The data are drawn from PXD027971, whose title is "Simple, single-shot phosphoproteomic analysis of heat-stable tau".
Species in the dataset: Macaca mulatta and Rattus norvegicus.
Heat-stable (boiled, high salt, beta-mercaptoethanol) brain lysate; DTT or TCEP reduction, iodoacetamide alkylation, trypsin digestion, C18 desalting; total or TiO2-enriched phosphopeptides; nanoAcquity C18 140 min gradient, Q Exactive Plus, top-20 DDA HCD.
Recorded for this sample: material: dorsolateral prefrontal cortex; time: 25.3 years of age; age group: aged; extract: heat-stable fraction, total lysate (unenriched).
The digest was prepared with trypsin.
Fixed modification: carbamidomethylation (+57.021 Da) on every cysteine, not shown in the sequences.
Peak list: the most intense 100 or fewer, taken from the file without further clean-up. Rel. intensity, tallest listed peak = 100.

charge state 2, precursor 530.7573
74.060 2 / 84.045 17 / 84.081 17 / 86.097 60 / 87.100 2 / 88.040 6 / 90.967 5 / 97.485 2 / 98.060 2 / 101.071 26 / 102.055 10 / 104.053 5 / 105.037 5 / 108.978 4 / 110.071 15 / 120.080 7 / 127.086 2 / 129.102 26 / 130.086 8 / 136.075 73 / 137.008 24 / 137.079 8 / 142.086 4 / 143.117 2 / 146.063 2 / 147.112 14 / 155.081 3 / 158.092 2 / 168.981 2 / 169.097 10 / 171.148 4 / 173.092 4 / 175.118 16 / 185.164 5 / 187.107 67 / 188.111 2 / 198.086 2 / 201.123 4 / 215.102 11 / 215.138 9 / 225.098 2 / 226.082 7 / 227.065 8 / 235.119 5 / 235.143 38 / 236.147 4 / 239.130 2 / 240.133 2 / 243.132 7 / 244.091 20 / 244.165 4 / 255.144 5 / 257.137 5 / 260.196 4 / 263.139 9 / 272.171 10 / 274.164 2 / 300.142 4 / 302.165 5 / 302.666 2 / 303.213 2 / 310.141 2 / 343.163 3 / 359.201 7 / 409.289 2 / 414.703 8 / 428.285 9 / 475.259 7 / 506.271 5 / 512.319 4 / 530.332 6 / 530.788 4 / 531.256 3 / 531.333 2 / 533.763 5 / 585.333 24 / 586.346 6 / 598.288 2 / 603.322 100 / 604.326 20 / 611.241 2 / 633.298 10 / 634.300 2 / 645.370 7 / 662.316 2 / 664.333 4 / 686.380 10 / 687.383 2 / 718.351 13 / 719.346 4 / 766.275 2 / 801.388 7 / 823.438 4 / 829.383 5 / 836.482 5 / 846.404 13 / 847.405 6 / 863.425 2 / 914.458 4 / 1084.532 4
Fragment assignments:
175.118  y1 +R
272.171  y2 +P
359.201  y3 +S
506.271  y4 +F
603.322  y5 +P
302.165  y5^2
718.351  y6 +D
846.404  y7 +Q
215.102  b2 +DV
343.163  b3 +Q
158.092  y1-NH3
255.144  y2-NH3
829.383  y7-NH3
414.703  y7-H2O^2
88.040  a1
187.107  a2
84.045  imm. Q-NH3
101.071  imm. Q
120.080  imm. F
188.111  a2 isotope
302.666  y5^2 isotope
604.326  y5 isotope
847.405  y7 isotope
Candidates:
* DVQDPFSPR (confident)
Molecular formula: C46H69N13O16; Calculated monoisotopic mass: 1059.4985 Da; Precursor mass error: +1.4 ppm; Backbone bonds with an ion: 7 of 8; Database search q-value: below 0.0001; Residues the ladder does not order: D1-V2